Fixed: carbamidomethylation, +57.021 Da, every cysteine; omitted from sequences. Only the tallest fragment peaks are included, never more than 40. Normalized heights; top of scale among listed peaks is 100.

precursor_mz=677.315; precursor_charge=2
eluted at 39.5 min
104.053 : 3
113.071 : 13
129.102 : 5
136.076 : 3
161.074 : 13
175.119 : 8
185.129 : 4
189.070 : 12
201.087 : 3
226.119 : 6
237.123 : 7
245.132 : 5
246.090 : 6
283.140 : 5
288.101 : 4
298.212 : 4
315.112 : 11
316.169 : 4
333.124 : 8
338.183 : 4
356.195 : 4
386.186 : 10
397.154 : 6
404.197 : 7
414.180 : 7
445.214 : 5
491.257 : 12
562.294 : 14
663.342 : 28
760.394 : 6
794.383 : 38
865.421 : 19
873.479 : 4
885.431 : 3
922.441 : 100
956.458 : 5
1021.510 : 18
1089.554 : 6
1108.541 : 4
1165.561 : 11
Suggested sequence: GMGSVGAMTAGSATR [99%]
Calculated monoisotopic mass: 1352.6177 Da; Matched intensity: 72%; Cleavages seen: 10 of 14; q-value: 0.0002; Precursor neutral mass: 1352.615 Da; Residues whose order the peaks leave open: G1-M2, G11-T14
Peak labels: 104.053 -> imm. M | 161.074 -> a2 | 175.119 -> y1 | 189.070 -> b2 | 246.090 -> b3 | 315.112 -> b4-H2O | 333.124 -> b4 | 414.180 -> b5-H2O | 491.257 -> y5 | 562.294 -> y6 | 663.342 -> y7 | 794.383 -> y8 | 865.421 -> y9 | 922.441 -> y10 | 1021.510 -> y11 | 1108.541 -> y12 | 1165.561 -> y13

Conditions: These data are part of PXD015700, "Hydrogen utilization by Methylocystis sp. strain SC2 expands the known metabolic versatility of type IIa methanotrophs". The sample analysed here came from Methylocystis hydrogenophila. The sample: strain: SC2; material: cells. Proteins were cut into peptides with trypsin. The measurements were made on Q Exactive.